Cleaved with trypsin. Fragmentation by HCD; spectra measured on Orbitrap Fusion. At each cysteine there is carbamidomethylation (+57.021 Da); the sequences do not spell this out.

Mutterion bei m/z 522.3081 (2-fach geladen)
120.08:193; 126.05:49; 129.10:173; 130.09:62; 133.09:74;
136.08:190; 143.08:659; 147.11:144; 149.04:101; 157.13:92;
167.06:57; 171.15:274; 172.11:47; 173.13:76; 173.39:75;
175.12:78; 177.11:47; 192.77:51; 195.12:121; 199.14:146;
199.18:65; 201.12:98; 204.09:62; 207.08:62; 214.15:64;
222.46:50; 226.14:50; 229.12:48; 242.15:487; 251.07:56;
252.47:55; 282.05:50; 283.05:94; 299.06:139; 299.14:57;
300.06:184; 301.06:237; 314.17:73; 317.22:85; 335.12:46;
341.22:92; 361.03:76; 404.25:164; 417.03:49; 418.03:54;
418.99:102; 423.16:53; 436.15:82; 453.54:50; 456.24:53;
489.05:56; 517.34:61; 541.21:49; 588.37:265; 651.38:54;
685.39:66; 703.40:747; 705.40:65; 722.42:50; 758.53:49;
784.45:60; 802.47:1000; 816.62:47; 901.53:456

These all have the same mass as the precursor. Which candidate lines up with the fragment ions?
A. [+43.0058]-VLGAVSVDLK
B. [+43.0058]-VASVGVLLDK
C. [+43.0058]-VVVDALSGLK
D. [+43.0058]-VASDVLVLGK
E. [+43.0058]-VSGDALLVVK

C fits best. Matched b and y ion counts: 3 for A, 3 for B, 12 for C, 4 for D and 3 for E.

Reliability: 85%
Fragment annotation: 147.11 y1+, 317.22 y3+, 404.25 y4+, 517.34 y5+, 588.37 y6+, 703.40 y7+, 802.47 y8+, 901.53 y9+, 143.08 b1+, 242.15 b2+, 341.22 b3+, 456.24 b4+, 129.10 y1-H2O+, 130.09 y1-NH3+, 685.39 y7-H2O+, 784.45 y8-H2O+, 214.15 a2+, 171.15 VV-CO internal, 173.13 LS-CO internal, 199.14 VV internal, 201.12 LS internal, 314.17 VVD internal